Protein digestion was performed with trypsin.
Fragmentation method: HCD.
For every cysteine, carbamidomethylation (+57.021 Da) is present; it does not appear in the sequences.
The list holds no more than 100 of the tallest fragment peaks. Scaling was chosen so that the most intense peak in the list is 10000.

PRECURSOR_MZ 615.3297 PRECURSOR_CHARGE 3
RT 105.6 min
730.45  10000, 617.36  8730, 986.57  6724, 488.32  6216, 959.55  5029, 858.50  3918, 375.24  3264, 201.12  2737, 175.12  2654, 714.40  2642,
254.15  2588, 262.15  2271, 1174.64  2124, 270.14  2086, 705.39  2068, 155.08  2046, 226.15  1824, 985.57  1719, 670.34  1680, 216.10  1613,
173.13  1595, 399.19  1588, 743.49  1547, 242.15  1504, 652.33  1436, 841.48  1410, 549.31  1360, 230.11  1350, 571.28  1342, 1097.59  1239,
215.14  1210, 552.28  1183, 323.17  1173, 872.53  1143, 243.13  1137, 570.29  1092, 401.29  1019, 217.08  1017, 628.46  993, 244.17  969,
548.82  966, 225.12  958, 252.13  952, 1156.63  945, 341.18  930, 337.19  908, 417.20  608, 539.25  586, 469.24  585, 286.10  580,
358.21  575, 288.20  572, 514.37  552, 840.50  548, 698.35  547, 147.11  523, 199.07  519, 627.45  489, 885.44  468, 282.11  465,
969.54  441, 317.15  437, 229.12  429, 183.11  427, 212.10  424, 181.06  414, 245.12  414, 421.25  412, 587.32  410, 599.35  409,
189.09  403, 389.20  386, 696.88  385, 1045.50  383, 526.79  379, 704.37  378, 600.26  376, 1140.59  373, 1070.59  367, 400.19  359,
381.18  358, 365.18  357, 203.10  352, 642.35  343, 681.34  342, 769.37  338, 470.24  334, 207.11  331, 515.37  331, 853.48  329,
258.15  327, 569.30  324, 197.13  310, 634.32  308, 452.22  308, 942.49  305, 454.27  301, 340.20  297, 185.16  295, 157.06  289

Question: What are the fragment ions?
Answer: y1 +R = 175.12; y2 +S = 262.15; y3 +L = 375.24; y4 +I = 488.32; y5 +E = 617.36; y6 +L = 730.45; y7 +Q = 858.50; y8 +T = 959.55; y10 +SQ = 1174.64; y13++ +PGV = 714.40; b2 +LS = 201.12; b4 +SE = 417.20; b7 +PGV = 670.34; b9 +SQ = 885.44; y2-NH3 = 245.12; y3-NH3 = 358.21; y5-H2O = 599.35; y7-H2O = 840.50; y7-NH3 = 841.48; y9-NH3 = 1070.59; y10-H2O = 1156.63; y13-H2O++ = 705.39; b2-H2O = 183.11; b3-H2O = 270.14; b4-H2O = 399.19; b7-H2O = 652.33; a2 = 173.13; a4 = 389.20; a7 = 642.35; PG internal = 155.08; SE-CO internal = 189.09; SE-H2O internal = 199.07; QT-H2O internal = 212.10; LE-CO internal = 215.14; SQ internal = 216.10; SE internal = 217.08; LE-H2O internal = 225.12; QT internal = 230.11; LE internal = 243.13; PGV internal = 254.15; SQT internal = 317.15; PGVS internal = 341.18; PGVSQ internal = 469.24

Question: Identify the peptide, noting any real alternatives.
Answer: LSSEPGVSQTQLEILSR
Confidence: 99%
Probably co-isolated: IQNEDLIILR [z=2] - b2 = 242.15; y2 = 288.20; y3 = 401.29; y4 = 514.37; b5 = 600.26; y5 = 627.45; y8 = 985.57